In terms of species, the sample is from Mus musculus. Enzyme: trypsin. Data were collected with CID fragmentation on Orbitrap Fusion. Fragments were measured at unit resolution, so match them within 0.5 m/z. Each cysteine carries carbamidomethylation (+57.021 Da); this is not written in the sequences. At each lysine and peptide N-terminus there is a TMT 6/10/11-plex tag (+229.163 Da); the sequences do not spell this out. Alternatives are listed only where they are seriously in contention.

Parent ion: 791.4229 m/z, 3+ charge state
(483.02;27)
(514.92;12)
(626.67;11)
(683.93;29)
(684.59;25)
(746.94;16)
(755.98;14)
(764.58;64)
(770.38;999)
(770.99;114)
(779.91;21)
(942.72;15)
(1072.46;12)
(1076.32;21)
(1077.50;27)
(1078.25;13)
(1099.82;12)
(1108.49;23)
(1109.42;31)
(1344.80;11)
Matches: unknown
Observed mass: 2371.247 Da